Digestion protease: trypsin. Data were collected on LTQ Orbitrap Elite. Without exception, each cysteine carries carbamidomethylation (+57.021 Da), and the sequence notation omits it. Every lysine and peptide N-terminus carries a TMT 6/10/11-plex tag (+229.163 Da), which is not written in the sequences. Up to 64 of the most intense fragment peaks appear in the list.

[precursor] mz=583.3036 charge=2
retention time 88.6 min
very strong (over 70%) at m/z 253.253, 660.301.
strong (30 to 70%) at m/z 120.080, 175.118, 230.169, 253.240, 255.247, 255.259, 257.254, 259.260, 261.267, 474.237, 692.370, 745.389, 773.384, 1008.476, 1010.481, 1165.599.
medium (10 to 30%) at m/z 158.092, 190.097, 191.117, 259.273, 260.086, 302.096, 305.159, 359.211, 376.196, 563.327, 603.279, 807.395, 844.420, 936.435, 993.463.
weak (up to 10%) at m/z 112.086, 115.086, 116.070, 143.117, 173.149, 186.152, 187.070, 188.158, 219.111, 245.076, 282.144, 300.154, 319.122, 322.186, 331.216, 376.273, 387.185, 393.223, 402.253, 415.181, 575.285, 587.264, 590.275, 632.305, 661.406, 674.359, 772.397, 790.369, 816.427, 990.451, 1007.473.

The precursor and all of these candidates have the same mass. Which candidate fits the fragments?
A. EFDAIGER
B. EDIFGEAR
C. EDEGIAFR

The answer is C. Matched fragment ions of the b and y series: 3 for A, 5 for B and 12 for C.

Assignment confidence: 0.99
Interpreted peaks: 112.086 is imm. R-17, 120.080 is imm. F, 158.092 is y1-17, 175.118 is y1, 230.169 is cleaved tag, 282.144 is internal EGI-18, 300.154 is internal EGI, 302.096 is internal DEG, 305.159 is y2-17, 322.186 is y2, 331.216 is a1, 359.211 is b1, 376.196 is y3-17, 393.223 is y3, 415.181 is internal DEGI, 474.237 is b2, 563.327 is y5, 575.285 is a3, 603.279 is b3, 632.305 is a4, 660.301 is b4, 674.359 is y6-18, 692.370 is y6, 745.389 is a5, 773.384 is b5, 790.369 is y7-17, 807.395 is y7, 816.427 is a6, 844.420 is b6, 1165.599 is p